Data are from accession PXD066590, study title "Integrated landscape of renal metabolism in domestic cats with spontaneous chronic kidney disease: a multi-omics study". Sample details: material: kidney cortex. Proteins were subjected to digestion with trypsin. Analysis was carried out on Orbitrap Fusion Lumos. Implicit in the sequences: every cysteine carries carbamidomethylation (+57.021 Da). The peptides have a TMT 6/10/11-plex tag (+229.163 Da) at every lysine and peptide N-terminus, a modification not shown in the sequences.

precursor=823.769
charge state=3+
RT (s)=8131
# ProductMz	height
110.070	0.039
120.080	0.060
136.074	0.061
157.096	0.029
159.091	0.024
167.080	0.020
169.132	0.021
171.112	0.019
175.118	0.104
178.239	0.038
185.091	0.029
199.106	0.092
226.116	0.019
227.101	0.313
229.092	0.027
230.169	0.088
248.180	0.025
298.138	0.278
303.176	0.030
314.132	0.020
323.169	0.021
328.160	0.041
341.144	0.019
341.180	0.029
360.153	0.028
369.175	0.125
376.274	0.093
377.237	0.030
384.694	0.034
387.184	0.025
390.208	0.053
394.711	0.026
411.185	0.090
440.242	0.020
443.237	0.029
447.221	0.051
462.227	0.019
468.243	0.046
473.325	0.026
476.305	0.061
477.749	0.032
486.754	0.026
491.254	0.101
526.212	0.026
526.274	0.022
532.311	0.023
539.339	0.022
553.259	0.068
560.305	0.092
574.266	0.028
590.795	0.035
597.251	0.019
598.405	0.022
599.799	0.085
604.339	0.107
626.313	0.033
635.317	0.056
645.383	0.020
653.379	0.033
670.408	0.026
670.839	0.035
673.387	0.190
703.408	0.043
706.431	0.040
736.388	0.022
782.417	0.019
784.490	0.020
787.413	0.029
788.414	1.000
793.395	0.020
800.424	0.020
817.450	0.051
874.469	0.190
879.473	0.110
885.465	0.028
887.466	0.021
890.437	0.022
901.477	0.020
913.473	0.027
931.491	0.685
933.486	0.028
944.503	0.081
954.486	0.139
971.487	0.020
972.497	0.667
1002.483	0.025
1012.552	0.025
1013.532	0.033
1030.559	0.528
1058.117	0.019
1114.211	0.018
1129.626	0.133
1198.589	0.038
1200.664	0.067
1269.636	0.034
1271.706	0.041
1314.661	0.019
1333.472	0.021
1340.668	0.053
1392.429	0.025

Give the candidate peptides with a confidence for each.
* GCILDPSPEAAVVGGNVLTSQR, almost certain, 99%

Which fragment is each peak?
VG internal 157.10
PS-H2O internal 167.08
AV internal 171.11
y1 175.12
PS internal 185.09
PE-CO internal 199.11
PE internal 227.10
GGN internal 229.09
cleaved tag 230.17
PEA internal 298.14
y2 303.18
SPE internal 314.13
VGGN internal 328.16
PEAA internal 369.18
y3 390.21
PSPE internal 411.19
b2 447.22
PEAAV internal 468.24
y4 491.25
a3 532.31
PSPEAA internal 553.26
b3 560.31
y5 604.34
b4 673.39
y6 703.41
b5 788.41
y7-NH3 800.42
y7 817.45
y8 874.47
b6 885.47
y18-NH3(2+) 890.44
y9-H2O 913.47
y9 931.49
a7 944.50
b7-H2O 954.49
b7 972.50
y10-H2O 1012.55
y10-NH3 1013.53
y10 1030.56
y11 1129.63
b9 1198.59
y12 1200.66
b10 1269.64
y13 1271.71
b11 1340.67